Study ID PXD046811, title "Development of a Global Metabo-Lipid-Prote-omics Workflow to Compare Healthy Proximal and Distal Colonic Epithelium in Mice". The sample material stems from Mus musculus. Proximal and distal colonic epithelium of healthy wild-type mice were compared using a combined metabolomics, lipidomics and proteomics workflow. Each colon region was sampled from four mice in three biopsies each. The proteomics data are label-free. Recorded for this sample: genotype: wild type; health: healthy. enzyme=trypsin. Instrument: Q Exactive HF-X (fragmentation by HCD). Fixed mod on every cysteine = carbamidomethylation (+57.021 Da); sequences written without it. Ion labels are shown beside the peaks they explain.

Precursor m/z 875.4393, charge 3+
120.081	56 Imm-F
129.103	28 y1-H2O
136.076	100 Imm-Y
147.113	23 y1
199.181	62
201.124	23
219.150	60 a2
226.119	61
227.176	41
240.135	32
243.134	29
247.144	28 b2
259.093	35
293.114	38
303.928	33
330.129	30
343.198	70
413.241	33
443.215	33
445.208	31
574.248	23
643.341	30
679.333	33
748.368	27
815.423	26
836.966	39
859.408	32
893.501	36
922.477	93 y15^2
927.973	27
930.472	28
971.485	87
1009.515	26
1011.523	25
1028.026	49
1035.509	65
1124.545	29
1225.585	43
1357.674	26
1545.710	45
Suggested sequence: FVEEYIPTQEIQVTSIHWNYK, weak, 60%; something else, weak, 40%